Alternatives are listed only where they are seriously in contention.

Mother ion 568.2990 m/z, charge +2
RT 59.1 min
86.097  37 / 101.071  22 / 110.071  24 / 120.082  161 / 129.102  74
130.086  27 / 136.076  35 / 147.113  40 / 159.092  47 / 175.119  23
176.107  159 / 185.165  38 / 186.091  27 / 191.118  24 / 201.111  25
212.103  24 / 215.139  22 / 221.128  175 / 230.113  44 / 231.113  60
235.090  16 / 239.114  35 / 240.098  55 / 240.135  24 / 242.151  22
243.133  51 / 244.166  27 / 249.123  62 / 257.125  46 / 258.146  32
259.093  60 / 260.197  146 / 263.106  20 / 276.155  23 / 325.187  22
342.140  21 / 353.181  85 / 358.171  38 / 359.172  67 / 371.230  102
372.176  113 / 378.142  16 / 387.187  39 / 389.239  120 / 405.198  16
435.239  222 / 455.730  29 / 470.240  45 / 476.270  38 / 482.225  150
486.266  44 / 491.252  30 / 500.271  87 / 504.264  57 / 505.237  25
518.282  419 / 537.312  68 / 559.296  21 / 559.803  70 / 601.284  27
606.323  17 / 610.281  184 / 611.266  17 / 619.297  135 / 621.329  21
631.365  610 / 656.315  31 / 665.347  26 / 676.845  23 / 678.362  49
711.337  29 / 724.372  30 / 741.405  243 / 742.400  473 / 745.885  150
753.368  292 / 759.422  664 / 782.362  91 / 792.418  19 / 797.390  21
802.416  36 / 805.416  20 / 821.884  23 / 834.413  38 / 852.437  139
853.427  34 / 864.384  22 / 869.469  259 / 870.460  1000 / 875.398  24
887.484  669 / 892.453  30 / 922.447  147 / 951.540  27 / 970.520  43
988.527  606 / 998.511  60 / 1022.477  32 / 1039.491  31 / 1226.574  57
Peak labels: 147.113 y1 +K, 260.197 y2 +L, 389.239 y3 +E, 518.282 y4 +E, 631.365 y5 +I, 759.422 y6 +Q, 887.484 y7 +Q, 988.527 y8 +T, 249.123 b2 +FT, 505.237 b4 +QQ, 129.102 y1-H2O, 130.086 y1-NH3, 371.230 y3-H2O, 500.271 y4-H2O, 741.405 y6-H2O, 742.400 y6-NH3, 869.469 y7-H2O, 870.460 y7-NH3, 435.239 y7-H2O^2, 970.520 y8-H2O, 231.113 b2-H2O, 359.172 b3-H2O, 221.128 a2, 559.296 precursor-H2O^2, 212.103 int TQ-H2O, 215.139 int IE-CO, 230.113 int TQ, 242.151 int QI, 243.133 int IE, 257.125 int QQ, 259.093 int EE, 358.171 int TQQ, 372.176 int IEE, 86.097 immonium L/I, 101.071 immonium Q, 120.082 immonium F
Assignment: FTQQIEELK (90%)
PTMs: none | Elemental formula: C51H82N12O17 | Calculated mass: 1134.5921 Da | Error: -7.6 ppm | Explained intensity: 68% | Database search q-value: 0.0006 | Specificity: one end was not made by the enzyme | Stretches of unproven order: none

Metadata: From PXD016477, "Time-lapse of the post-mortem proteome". The sample is from Mus musculus. Sample conditions: strain: CBB6F1; material: mandible (dentary); genotype: wild type; treatment: post-mortem at 21 °C; time: 24 h post-mortem. Peptides were produced with trypsin as the protease. Data were collected on Q Exactive.